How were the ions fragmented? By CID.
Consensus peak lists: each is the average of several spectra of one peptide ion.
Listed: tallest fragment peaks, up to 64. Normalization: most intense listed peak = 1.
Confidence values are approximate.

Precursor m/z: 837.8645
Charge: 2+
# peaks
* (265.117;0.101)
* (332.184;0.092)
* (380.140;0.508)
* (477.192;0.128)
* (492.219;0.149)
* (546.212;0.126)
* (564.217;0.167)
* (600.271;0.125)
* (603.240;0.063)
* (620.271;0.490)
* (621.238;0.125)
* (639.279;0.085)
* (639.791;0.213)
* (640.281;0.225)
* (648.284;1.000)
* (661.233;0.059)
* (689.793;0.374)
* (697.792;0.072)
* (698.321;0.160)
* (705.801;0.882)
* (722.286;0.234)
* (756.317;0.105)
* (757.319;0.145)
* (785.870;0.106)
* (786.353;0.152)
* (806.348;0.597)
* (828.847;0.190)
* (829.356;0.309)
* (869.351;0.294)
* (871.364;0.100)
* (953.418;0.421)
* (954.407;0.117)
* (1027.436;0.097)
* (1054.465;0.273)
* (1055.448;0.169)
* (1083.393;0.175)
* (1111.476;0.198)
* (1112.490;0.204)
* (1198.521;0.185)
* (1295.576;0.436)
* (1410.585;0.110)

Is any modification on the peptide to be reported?
Yes. Modification list: carbamidomethylation on C11.

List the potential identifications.
YTDPSGTFWQC[Carbamidomethyl]NAK, probability 99%

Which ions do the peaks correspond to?
265.117 b2 | 332.184 y3 | 380.140 b3 | 477.192 b4 | 492.219 y4 | 546.212 b5-H2O | 564.217 b5 | 603.240 b6-H2O | 620.271 y5 | 621.238 b6 | 639.279 y11-H2O++ | 648.284 y11++ | 705.801 y12++ | 722.286 b7 | 756.317 y13++ | 806.348 y6 | 828.847 p-H2O++ | 829.356 p-NH3++ | 869.351 b8 | 953.418 y7 | 954.407 y7 iso1 | 1027.436 a9 | 1054.465 y8 | 1055.448 b9 | 1111.476 y9 | 1112.490 y9 iso1 | 1198.521 y10 | 1295.576 y11 | 1410.585 y12